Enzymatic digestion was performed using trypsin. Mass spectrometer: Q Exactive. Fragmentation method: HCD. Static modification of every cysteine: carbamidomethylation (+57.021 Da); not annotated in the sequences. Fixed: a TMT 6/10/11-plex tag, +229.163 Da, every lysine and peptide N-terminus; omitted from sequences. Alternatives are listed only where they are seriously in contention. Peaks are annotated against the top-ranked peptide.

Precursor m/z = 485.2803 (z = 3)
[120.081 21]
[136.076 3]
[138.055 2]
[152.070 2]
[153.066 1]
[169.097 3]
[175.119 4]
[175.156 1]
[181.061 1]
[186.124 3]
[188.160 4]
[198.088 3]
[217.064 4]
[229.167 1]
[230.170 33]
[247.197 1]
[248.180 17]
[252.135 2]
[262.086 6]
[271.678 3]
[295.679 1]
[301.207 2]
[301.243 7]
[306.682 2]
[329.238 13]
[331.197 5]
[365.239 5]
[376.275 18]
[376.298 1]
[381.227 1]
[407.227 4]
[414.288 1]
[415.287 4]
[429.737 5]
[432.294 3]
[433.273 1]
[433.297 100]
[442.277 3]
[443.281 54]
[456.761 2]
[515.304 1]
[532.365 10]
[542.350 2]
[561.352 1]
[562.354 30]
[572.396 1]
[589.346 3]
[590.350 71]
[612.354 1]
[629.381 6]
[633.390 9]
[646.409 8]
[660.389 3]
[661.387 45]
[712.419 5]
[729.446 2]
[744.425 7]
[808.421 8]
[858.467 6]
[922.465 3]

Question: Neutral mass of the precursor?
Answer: 1452.819 Da = 3 × (m/z − 1.00728).

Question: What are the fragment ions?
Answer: 376.275 y1 +K, 433.297 y2 +G, 532.365 y3 +V, 646.409 y4 +N, 329.238 b1 +V, 443.281 b2 +N, 590.350 b3 +F, 661.387 b4 +A, 808.421 b5 +M[Oxidation], 922.465 b6 +N, 629.381 y4-NH3, 729.446 y5-CH4SO, 744.425 b5-CH4SO, 858.467 b6-CH4SO, 301.243 a1, 415.287 a2, 562.354 a3, 633.390 a4, 262.086 internal M[Oxidation]N, 120.081 imm(F), 230.170 cleaved tag

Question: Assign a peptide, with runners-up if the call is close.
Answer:
1. VNFAM[Oxidation]NVGK [99%]

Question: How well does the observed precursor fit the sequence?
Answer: That is an error of +1.8 ppm, since the calculated m/z is 485.2794.